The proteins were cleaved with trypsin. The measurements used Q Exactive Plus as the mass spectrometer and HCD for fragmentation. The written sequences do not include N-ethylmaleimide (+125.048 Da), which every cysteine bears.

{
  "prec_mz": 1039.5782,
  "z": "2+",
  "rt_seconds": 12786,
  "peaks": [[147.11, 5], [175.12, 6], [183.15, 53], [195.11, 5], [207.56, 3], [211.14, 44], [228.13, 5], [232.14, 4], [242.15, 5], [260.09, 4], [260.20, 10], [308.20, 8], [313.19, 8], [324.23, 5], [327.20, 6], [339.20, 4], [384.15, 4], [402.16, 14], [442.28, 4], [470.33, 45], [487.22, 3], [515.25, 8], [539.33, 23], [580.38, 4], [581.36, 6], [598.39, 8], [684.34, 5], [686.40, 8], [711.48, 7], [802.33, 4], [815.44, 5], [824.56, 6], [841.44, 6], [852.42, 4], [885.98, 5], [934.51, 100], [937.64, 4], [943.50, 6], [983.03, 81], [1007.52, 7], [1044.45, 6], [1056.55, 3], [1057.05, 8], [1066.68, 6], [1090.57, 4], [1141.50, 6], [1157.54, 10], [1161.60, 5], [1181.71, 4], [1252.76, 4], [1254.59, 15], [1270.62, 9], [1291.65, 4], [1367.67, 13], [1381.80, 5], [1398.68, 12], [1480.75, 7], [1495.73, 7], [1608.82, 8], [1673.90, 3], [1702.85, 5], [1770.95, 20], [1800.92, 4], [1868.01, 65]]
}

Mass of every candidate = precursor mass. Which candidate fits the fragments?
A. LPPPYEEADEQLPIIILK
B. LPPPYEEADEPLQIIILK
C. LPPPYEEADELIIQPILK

Answer: C (LPPPYEEADELIIQPILK). Matching b and y ions: 16 for A, 16 for B and 24 for C.

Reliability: 0.99
Peak annotations: {"y1": 147.11, "y2": 260.20, "y4": 470.33, "y5": 598.39, "y6": 711.48, "y7": 824.56, "y8": 937.64, "y9": 1066.68, "y10": 1181.71, "y11": 1252.76, "y12": 1381.80, "y14": 1673.90, "y15": 1770.95, "y15 2+": 885.98, "y16": 1868.01, "y16 2+": 934.51, "y17 2+": 983.03, "b2": 211.14, "b3": 308.20, "b10": 1141.50, "b11": 1254.59, "b12": 1367.67, "b13": 1480.75, "b14": 1608.82, "y5-NH3": 581.36, "a2": 183.15, "internal PP": 195.11, "internal IQ": 242.15, "internal PIL": 324.23, "internal IQP": 339.20, "internal PPYE": 487.22}